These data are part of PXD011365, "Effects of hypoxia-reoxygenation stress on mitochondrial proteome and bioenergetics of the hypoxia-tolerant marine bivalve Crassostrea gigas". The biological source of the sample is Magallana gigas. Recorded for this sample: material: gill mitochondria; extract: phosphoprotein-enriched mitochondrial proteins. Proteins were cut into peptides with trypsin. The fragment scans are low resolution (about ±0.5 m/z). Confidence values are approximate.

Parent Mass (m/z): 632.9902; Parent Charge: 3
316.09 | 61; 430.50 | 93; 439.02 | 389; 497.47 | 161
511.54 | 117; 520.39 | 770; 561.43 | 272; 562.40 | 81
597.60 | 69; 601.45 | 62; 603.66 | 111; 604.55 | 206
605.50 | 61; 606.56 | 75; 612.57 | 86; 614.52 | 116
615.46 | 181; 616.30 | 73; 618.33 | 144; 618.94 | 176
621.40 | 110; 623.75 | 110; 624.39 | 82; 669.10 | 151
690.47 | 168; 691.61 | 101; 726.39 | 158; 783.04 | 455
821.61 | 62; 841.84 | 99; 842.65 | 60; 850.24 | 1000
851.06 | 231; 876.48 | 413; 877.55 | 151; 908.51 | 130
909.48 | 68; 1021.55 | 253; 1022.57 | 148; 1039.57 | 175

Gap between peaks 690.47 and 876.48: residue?
The match is tryptophan (W): gap 186.01, residue mass 186.08.

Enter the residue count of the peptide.
It contains 16 residues.

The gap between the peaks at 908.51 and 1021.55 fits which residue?
Spacing 113.04 -> leucine or isoleucine (L/I), residue mass 113.08.

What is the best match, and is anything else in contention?
VVDMKDYGIWEPFAVK (prob. 0.99)

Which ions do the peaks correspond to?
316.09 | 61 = ?; 430.50 | 93 = ?; 439.02 | 389 = y7²⁺; 497.47 | 161 = ?
511.54 | 117 = b9²⁺; 520.39 | 770 = ?; 561.43 | 272 = y5; 562.40 | 81 = y5 iso1
597.60 | 69 = ?; 601.45 | 62 = ?; 603.66 | 111 = ?; 604.55 | 206 = b10²⁺
605.50 | 61 = ?; 606.56 | 75 = ?; 612.57 | 86 = ?; 614.52 | 116 = ?
615.46 | 181 = ?; 616.30 | 73 = ?; 618.33 | 144 = ?; 618.94 | 176 = ?
621.40 | 110 = ?; 623.75 | 110 = ?; 624.39 | 82 = ?; 669.10 | 151 = b11²⁺
690.47 | 168 = y6; 691.61 | 101 = ?; 726.39 | 158 = ?; 783.04 | 455 = ?
821.61 | 62 = ?; 841.84 | 99 = ?; 842.65 | 60 = ?; 850.24 | 1000 = y14²⁺
851.06 | 231 = ?; 876.48 | 413 = y7; 877.55 | 151 = y7 iso1; 908.51 | 130 = b8
909.48 | 68 = b8 iso1; 1021.55 | 253 = b9; 1022.57 | 148 = b9 iso1; 1039.57 | 175 = ?

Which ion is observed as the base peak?
It is y14²⁺ at m/z 850.24: the last 14 residues (DMKDYGIWEPFAVK), charge 2+.